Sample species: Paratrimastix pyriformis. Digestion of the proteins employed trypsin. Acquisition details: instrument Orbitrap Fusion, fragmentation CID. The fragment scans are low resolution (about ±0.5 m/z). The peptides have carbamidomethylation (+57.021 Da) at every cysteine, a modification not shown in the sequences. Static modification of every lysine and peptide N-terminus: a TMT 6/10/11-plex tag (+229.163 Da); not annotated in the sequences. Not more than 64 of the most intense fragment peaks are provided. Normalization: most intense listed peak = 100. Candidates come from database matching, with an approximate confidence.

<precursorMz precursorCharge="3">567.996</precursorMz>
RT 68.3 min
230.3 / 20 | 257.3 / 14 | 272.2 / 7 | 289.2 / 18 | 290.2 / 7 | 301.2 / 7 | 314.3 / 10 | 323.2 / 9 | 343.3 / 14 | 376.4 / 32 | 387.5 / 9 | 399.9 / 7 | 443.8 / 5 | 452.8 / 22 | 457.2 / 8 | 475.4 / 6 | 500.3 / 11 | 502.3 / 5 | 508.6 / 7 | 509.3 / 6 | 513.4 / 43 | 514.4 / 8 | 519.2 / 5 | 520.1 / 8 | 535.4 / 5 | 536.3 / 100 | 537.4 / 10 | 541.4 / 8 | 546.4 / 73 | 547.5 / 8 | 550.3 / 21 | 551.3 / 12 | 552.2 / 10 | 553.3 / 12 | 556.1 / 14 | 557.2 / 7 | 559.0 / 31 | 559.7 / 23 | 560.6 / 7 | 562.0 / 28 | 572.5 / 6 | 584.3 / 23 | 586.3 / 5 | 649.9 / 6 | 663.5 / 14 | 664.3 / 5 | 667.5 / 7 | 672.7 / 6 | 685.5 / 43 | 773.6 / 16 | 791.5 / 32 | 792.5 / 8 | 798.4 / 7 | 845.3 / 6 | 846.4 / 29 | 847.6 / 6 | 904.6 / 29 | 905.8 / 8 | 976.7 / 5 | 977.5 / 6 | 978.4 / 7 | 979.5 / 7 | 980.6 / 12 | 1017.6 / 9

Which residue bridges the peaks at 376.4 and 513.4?
Observed 137.0, residue mass 137.1, matched to histidine (H).

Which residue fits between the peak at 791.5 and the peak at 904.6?
Spacing 113.1 -> leucine or isoleucine (L/I), residue mass 113.1.

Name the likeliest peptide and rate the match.
- ACTTQLITAHK 99%

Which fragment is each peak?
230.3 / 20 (?) | 257.3 / 14 (y2++) | 272.2 / 7 (?) | 289.2 / 18 (?) | 290.2 / 7 (?) | 301.2 / 7 (b1) | 314.3 / 10 (?) | 323.2 / 9 (?) | 343.3 / 14 (y4++) | 376.4 / 32 (y1) | 387.5 / 9 (?) | 399.9 / 7 (y5++) | 443.8 / 5 (b6-H2O++) | 452.8 / 22 (b6++) | 457.2 / 8 (?) | 475.4 / 6 (?) | 500.3 / 11 (?) | 502.3 / 5 (?) | 508.6 / 7 (?) | 509.3 / 6 (b7++) | 513.4 / 43 (y2) | 514.4 / 8 (y2 13C) | 519.2 / 5 (?) | 520.1 / 8 (?) | 535.4 / 5 (?) | 536.3 / 100 (?) | 537.4 / 10 (?) | 541.4 / 8 (?) | 546.4 / 73 (?) | 547.5 / 8 (?) | 550.3 / 21 (?) | 551.3 / 12 (?) | 552.2 / 10 (?) | 553.3 / 12 (?) | 556.1 / 14 (?) | 557.2 / 7 (?) | 559.0 / 31 (?) | 559.7 / 23 (?) | 560.6 / 7 (?) | 562.0 / 28 (?) | 572.5 / 6 (?) | 584.3 / 23 (?) | 586.3 / 5 (?) | 649.9 / 6 (?) | 663.5 / 14 (b4) | 664.3 / 5 (?) | 667.5 / 7 (y4-H2O) | 672.7 / 6 (?) | 685.5 / 43 (y4) | 773.6 / 16 (?) | 791.5 / 32 (b5) | 792.5 / 8 (b5 13C) | 798.4 / 7 (?) | 845.3 / 6 (?) | 846.4 / 29 (?) | 847.6 / 6 (?) | 904.6 / 29 (b6) | 905.8 / 8 (?) | 976.7 / 5 (?) | 977.5 / 6 (?) | 978.4 / 7 (?) | 979.5 / 7 (?) | 980.6 / 12 (?) | 1017.6 / 9 (b7)

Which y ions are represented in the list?
y1, y2, y4 and y5.

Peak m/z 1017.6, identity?
What appears at m/z 1017.6 is b7, namely the first 7 residues (ACTTQLI), charge 1+.

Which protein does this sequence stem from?
Multisubstrate pseudouridine synthase 7 (PAPYR_1242, A0ABQ8USG0), residues 266 to 276.